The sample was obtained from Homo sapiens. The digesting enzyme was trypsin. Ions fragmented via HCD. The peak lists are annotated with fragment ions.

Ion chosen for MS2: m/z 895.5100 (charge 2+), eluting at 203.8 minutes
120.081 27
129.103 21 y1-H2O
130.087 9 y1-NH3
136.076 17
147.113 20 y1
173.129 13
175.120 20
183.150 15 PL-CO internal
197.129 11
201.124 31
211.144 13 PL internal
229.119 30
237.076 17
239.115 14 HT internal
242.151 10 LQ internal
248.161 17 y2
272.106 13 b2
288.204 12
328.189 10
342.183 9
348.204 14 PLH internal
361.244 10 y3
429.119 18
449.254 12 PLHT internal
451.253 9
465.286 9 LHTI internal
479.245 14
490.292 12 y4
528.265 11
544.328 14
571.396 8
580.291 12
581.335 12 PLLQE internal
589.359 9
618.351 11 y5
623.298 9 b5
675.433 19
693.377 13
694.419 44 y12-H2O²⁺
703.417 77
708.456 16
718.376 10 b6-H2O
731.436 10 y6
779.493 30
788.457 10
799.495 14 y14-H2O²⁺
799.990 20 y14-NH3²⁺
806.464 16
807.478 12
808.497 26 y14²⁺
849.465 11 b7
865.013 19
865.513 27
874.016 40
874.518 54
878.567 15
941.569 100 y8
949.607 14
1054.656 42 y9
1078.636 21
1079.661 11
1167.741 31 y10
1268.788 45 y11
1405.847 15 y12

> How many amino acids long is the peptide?
15 residues long.

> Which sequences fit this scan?
[Carbamyl]-MPLHTIIPLLQELTK
Confidence in the match: strong, 90%

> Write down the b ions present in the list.
b2, b5 and b7.

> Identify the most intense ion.
At m/z 941.569: y8, corresponding to the last 8 residues (PLLQELTK), charge 1+.

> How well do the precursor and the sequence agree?
That is an error of -6.5 ppm, since the calculated m/z is 895.5159.